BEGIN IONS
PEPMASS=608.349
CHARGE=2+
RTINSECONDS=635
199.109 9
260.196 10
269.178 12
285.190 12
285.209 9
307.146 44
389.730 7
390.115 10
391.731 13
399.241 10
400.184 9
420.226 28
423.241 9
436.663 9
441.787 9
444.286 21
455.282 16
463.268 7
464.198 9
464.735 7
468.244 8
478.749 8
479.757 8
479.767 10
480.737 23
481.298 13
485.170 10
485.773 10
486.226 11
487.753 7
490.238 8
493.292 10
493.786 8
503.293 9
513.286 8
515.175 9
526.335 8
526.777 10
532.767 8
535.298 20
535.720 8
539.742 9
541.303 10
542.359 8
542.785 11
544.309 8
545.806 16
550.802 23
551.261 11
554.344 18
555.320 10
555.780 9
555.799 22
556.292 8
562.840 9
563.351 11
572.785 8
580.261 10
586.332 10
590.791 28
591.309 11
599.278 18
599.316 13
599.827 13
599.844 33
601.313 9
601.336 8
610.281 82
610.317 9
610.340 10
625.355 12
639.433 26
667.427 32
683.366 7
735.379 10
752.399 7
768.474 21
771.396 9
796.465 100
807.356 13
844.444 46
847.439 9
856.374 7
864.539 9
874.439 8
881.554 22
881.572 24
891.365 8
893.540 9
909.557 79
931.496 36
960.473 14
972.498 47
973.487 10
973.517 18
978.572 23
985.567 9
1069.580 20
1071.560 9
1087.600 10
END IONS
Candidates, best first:
1. KRPTALELC(cam)K - confident
Explained intensity: 33%
Backbone bonds with an ion: 7 of 9
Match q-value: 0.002
Neutral mass: 1214.683 Da
Order not shown by the fragments: P3-A5
Interpreted peaks:
y_2	307.146
y_3	420.226
y_8	931.496
y_9	1087.600
y_9++	544.309
b_2	285.209
b_5	554.344
b_6	667.427
b_7	796.465
b_8	909.557
b_8++	455.282
b_9	1069.580
b_9++	535.298
b_7-H2O++	389.730
a_6	639.433
a_7	768.474
precursor-NH3++	599.844
int. PTALEL	625.355

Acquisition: The sample is from Adineta vaga. The sample: material: whole animal soluble protein extract. Proteolysis: trypsin. For these measurements the instrument was timsTOF Pro.